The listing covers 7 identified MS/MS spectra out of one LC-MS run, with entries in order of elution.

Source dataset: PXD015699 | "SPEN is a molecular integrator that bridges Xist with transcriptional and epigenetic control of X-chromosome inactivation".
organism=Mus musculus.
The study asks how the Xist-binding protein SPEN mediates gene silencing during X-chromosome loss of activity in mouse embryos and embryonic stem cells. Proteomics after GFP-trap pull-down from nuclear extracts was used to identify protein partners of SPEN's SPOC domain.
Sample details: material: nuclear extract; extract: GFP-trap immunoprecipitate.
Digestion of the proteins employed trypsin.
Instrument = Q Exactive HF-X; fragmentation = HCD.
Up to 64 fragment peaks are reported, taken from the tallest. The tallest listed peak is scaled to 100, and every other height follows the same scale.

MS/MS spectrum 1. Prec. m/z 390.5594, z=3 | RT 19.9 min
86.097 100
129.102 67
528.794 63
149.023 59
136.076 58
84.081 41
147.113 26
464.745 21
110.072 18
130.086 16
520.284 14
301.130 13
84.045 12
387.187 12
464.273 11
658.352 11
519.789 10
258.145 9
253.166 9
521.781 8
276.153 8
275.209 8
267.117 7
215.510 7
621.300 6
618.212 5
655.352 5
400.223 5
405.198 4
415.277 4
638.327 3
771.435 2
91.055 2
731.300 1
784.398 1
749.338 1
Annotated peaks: 147.11 is y1 +K, 276.15 is y2 +E, 658.35 is y5 +PER, 771.44 is y6 +I, 464.27 is y7++ +R, 528.79 is y8++ +E, 129.10 is y1-H2O, 130.09 is y1-NH3, 258.15 is y2-H2O, 519.79 is y8-H2O++, 520.28 is y8-NH3++, 84.05 is imm. E-H2O, 84.08 is imm. K-NH3, 86.10 is imm. L/I
Match: IERIPEREK (almost certain)

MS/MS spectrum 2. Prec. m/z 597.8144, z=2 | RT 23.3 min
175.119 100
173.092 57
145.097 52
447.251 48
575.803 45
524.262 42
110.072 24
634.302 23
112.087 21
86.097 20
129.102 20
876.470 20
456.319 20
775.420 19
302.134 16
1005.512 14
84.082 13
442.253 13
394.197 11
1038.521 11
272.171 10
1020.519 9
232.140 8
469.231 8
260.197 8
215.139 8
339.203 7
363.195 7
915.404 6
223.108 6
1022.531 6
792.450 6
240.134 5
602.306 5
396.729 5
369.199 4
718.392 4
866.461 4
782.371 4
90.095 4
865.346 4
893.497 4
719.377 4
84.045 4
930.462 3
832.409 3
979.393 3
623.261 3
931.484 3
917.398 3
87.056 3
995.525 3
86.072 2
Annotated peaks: 175.12 is y1 +R, 792.45 is y6, 396.73 is y6++, 893.50 is y7 +T, 447.25 is y7++, 1022.53 is y8 +E, 173.09 is b2 +TA, 302.13 is b3 +E, 623.26 is b6 +TGY, 1020.52 is b9 +IQR, 442.25 is y3-NH3, 718.39 is y5-NH3, 775.42 is y6-NH3, 876.47 is y7-NH3, 1005.51 is y8-NH3, 145.10 is a2, 84.05 is imm. E-H2O, 86.10 is imm. L/I, 112.09 is imm. R-NH3
Match: TAETGYIQRR (almost certain)

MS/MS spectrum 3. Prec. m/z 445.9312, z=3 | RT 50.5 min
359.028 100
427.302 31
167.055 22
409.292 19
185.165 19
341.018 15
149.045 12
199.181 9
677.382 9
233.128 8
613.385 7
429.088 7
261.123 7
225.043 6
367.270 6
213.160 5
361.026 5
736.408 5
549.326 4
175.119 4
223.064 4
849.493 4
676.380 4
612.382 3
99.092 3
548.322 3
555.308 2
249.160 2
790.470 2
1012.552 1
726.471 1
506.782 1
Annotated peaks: 736.41 is y6, 849.49 is y7 +I, 1012.55 is y8 +Y, 506.78 is y8++, 555.31 is y9++ +P, 199.18 is a2
Match: IIPYIASQFRK (highly likely)

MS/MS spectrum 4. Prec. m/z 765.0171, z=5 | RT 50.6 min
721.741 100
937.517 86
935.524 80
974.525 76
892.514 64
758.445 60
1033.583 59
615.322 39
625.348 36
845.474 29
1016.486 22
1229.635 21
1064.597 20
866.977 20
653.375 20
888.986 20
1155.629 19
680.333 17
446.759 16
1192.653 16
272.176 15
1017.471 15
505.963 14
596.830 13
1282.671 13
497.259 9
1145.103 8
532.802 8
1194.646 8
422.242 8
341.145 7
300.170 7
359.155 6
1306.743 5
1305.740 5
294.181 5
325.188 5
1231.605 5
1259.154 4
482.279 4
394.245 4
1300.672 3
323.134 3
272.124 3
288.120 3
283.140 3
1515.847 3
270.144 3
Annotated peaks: 497.26 is y4, 625.35 is y5 +K, 892.51 is y8 +PGI, 446.76 is y8++, 482.28 is y9++ +A, 1064.60 is y10 +T, 532.80 is y10++, 1192.65 is y11 +Q, 596.83 is y11++, 1305.74 is y12 +L, 653.38 is y12++, 758.45 is y14++ +PL, 505.96 is y14+++, 845.47 is y16++ +SS, 888.99 is y17++ +S, 937.52 is y18++ +P, 680.33 is b7, 866.98 is b16++, 974.53 is b18++ +SQ, 270.14 is int. TAP, 272.12 is int. AEA, 288.12 is int. SAE, 359.16 is int. SAEA, 1306.74 is y12 isotope
Match: LSAEAAHLPHLRPLPESQPSSSPLLQTAPGIKGHQR (highly likely)

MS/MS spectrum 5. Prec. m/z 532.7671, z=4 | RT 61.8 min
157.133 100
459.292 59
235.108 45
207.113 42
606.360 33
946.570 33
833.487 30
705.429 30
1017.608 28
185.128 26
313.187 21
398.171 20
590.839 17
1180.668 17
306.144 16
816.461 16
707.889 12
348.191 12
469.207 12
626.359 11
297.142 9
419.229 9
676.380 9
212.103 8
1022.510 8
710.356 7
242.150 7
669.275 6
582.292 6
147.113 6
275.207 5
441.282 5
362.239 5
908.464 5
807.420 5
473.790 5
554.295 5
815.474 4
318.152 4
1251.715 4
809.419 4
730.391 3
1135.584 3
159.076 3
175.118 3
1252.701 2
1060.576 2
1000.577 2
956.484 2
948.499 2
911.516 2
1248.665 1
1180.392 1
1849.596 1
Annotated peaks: 147.11 is y1 +K, 676.38 is y5, 807.42 is y6 +M, 908.46 is y7 +T, 1022.51 is y8 +N, 1135.58 is y9 +L, 1248.67 is y10 +L, 730.39 is y12++ +PN, 669.28 is b7
Match: GAGHTNMPNLLNTMMELRK (highly likely)

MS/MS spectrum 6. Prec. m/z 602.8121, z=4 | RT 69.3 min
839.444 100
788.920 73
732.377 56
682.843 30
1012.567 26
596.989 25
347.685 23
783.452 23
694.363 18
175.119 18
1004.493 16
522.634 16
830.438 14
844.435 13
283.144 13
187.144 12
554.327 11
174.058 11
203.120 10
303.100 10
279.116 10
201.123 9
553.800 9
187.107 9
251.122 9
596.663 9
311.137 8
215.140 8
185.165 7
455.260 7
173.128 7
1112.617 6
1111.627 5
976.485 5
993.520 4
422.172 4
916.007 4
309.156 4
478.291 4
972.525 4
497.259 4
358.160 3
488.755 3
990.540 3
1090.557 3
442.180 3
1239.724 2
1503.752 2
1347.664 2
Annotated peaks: 1012.57 is y8, 1111.63 is y9 +V, 1239.72 is y10 +K, 783.45 is y13++ +PTQ, 522.63 is y13+++, 174.06 is b1 +(ac)-M, 303.10 is b2 +E
Match: (ac)-MEYFMVPTQKVPSLQHFRK (highly likely)

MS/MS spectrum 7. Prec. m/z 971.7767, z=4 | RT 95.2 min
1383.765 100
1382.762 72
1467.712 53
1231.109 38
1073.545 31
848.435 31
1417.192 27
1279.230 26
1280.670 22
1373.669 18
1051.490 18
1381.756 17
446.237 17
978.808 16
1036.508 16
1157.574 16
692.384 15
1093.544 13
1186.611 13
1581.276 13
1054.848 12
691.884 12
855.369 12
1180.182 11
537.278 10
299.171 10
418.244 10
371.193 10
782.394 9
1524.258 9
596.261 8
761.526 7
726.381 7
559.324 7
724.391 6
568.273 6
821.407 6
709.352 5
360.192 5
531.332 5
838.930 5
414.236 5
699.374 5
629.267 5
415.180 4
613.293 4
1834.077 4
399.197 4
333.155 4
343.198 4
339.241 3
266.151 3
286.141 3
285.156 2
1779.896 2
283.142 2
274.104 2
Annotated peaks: 848.44 is y8, 1073.55 is y10 +PQ, 537.28 is y10++, 1186.61 is y11 +L, 1834.08 is y17, 1180.18 is y22++, 1279.23 is y24++ +PT, 286.14 is b3 +VEG, 415.18 is b4 +E, 629.27 is b6 +VD, 855.37 is b8 +PE, 1051.49 is b10 +PV, 1381.76 is y13-NH3, 339.24 is int. PIK, 360.19 is int. PVY, 699.37 is int. PEPVYI
Match: VEGEVDPEPVYIPTPSVIEPIKPLVLPQPDLSSTTK (highly likely) / VEGEVDPEPVYIPTPSVIEPIKLPVLPQPDLSSTTK (less likely)
The order of two neighbouring residues is in doubt.